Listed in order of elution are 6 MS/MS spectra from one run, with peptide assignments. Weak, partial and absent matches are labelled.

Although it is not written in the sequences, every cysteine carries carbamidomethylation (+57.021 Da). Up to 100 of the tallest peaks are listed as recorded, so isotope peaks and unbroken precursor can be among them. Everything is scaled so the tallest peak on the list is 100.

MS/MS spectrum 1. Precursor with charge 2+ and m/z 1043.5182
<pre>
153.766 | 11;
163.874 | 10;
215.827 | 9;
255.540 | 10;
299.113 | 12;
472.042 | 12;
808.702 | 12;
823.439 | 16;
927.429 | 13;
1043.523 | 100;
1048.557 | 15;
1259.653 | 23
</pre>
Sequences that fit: {"AQPAAEATSPNPGAPPAAQPSR": "tentative, 60%"}
Peak assignments: y8 = 823.439, y11 = 1048.557, y13 = 1259.653, precursor(2+) = 1043.523

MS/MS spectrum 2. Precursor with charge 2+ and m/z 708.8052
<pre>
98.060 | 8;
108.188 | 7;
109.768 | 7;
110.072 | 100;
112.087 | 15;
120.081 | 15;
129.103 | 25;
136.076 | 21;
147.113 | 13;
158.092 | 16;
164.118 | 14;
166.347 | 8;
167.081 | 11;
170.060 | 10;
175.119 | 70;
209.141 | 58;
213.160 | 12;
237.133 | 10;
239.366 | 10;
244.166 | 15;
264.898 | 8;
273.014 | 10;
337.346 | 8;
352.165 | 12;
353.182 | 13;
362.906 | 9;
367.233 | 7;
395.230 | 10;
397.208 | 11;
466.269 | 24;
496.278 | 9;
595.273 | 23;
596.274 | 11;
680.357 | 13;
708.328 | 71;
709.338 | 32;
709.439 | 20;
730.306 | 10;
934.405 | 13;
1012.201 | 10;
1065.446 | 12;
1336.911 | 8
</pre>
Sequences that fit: {"HVDMPMTEWDR": "leaning, 75%"}
Peak assignments: y1 = 175.119, y7 = 934.405, y8 = 1065.446, b2 = 237.133, y1-NH3 = 158.092, a2 = 209.141, immonium H = 110.072, immonium R-NH3 = 112.087

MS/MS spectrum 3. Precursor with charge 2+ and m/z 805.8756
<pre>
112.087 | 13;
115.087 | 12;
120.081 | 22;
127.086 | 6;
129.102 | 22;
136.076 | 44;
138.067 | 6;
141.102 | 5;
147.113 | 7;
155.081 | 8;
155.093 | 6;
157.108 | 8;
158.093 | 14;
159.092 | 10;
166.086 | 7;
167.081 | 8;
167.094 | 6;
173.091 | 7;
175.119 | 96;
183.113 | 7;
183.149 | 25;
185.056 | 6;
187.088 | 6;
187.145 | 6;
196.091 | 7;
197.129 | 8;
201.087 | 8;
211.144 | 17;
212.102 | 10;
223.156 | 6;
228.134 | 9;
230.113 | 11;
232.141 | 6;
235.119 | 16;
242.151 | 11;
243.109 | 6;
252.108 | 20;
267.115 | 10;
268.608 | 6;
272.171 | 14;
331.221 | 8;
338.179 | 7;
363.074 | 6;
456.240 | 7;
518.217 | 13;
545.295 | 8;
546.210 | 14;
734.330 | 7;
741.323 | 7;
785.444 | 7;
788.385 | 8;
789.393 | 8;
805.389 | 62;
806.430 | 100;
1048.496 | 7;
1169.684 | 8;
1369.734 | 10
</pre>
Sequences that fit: no peptide assigned

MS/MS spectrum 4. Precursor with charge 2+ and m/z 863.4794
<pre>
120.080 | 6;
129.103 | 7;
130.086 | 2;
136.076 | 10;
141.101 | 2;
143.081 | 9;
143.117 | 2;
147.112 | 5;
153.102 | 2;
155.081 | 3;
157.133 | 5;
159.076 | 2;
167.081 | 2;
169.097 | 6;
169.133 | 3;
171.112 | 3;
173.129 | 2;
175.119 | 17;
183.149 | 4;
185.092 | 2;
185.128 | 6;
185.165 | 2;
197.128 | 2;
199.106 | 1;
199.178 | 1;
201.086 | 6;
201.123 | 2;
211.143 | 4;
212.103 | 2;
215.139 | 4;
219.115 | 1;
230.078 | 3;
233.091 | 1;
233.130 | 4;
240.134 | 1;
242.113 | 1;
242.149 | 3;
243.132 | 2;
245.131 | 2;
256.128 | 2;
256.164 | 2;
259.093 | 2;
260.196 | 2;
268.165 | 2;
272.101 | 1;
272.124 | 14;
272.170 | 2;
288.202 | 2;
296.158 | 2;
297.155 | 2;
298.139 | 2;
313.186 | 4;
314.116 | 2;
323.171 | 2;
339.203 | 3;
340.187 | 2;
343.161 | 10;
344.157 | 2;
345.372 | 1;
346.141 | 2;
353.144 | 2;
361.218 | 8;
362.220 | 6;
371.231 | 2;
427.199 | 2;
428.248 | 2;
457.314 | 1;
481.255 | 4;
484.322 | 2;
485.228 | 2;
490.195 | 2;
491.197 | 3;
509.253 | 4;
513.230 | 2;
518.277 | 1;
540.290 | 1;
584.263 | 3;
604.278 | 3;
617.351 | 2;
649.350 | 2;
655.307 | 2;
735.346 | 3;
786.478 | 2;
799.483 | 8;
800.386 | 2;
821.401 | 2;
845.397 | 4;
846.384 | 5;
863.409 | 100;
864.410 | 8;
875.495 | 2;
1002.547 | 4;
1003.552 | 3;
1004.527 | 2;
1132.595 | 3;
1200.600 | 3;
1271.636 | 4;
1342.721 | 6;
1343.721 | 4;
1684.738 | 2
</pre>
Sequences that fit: {"ALQAPIQEATSGLASIR": "leaning, 80%"}
Peak assignments: y1 = 175.119, y2 = 288.202, y9 = 875.495, y10 = 1004.527, y11 = 1132.595, y13 = 1342.721, b2 = 185.128, b3 = 313.186, b3-NH3 = 296.158, a2 = 157.133, y13 isotope = 1343.721

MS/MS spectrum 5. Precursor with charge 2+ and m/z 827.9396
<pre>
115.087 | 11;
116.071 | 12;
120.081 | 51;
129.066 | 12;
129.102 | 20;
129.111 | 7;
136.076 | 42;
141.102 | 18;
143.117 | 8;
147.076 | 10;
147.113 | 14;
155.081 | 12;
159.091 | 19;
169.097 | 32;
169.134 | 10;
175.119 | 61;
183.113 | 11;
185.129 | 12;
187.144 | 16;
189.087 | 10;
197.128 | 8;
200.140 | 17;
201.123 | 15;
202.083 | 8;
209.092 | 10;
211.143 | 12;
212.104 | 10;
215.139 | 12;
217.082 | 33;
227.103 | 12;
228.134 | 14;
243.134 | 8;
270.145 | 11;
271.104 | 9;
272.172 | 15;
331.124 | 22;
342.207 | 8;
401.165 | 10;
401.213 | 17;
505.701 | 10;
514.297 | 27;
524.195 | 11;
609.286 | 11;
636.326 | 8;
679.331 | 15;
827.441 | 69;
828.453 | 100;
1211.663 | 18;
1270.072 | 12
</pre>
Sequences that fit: {"SENILNLELDLPER": "leaning, 70%"}
Peak assignments: y1 = 175.119, y3 = 401.213, y4 = 514.297, y10 = 1211.663, b2 = 217.082, b3 = 331.124, a2 = 189.087

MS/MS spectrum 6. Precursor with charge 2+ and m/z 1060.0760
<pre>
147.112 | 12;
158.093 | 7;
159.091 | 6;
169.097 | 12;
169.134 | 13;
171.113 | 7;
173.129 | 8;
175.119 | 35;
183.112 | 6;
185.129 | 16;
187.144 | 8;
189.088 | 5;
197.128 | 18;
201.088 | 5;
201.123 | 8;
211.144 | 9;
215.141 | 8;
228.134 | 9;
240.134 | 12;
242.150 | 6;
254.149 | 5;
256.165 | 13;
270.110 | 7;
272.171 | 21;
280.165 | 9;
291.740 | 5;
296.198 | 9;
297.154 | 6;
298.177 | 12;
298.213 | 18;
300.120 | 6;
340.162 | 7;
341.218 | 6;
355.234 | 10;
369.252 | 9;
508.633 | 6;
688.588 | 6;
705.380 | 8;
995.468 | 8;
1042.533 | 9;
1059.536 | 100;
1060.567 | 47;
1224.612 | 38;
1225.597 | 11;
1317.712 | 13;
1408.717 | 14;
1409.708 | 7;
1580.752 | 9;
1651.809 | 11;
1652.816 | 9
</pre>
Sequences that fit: {"LALAVAGDALPGNAYLSFAER": "fairly confident, 90%"}
Mods: none
Formula: C96H151N25O29
Mass error: +12.5 ppm
Matched intensity: 34%
Peak assignments: y1 = 175.119, y11 = 1224.612, y13 = 1408.717, y15 = 1580.752, y16 = 1651.809, b2 = 185.129, b3 = 298.213, b4 = 369.252, y1-NH3 = 158.093, int(VAG) = 228.134, int(AVA) = 242.150, int(ALA) = 256.165, int(PGNA) = 340.162, int(ALAV) = 355.234, y13 isotope = 1409.708, y16 isotope = 1652.816

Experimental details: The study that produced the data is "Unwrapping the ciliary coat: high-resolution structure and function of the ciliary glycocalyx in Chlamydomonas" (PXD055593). Species of origin: Chlamydomonas reinhardtii. The study characterises the ciliary glycocalyx of Chlamydomonas reinhardtii, whose main component is the mucin-like glycoprotein FMG1B, using cryo-EM, cryo-ET and proteomics, and compares wild type with fmg1b and fmg1a-fmg1b mutants. The runs deposited here are in-source CID LC-MS/MS analyses of isolated cilia from the wild-type strain, used to identify N-glycosites of FMG1B. Conditions of this sample: strain: M32; genotype: wild type; material: isolated cilia. Digestion of the proteins employed trypsin. Measured on Q Exactive HF (HCD).